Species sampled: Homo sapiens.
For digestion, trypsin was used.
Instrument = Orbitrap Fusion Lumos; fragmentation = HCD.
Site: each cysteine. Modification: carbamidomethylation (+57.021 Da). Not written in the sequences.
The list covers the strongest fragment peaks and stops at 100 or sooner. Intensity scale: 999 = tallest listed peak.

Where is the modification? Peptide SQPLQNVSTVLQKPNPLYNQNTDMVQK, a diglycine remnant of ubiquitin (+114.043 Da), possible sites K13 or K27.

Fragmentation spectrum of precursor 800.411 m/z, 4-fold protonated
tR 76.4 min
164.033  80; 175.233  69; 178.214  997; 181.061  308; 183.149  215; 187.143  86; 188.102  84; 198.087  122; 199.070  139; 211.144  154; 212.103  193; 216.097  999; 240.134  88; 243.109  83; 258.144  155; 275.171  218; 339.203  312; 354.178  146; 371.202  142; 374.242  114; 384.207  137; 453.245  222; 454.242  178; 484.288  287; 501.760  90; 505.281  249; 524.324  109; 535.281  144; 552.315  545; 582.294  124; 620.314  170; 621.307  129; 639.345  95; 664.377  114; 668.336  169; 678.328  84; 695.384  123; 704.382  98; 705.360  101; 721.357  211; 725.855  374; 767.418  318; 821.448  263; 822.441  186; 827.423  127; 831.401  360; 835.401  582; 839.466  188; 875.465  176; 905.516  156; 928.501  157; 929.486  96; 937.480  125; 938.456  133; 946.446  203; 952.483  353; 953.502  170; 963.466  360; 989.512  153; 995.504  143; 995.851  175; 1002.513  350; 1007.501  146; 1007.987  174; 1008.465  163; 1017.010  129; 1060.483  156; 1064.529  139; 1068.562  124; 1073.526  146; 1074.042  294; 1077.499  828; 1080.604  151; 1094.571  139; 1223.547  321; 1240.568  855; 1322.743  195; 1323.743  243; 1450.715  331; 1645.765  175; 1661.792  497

A modification at K13 accounts for y12(2+) at 725.855, y10 at 1240.568 and y14 at 1661.792, whereas one at K27 does not. The position is K13, as in SQPLQNVSTVLQK[+114.0429]PNPLYNQNTDMVQK.

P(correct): 99%
Annotated peaks:
275.171: y2
374.242: y3
505.281: y4
620.314: y5
721.357: y6
835.401: y7
963.466: y8
1077.499: y9
1240.568: y10
1450.715: y12
725.855: y12(2+)
1661.792: y14
831.401: y14(2+)
952.483: y15(2+)
216.097: b2
668.336: b6
767.418: b7
258.144: y2-NH3
946.446: y8-NH3
1060.483: y9-NH3
1223.547: y10-NH3
1007.501: y16-H2O(2+)
1007.987: y16-NH3(2+)
1064.529: y17-NH3(2+)
198.087: b2-H2O
199.070: b2-NH3
937.480: b9-H2O
938.456: b9-NH3
188.102: a2
183.149: internal-PL-CO
211.144: internal-PL
212.103: internal-PN
243.109: internal-QN
339.203: internal-QPL
371.202: internal-QK[+114.0429]
453.245: internal-PLQN
454.242: internal-K[+114.0429]PN
484.288: internal-LQK[+114.0429]
552.315: internal-PLQNV
639.345: internal-PLQNVS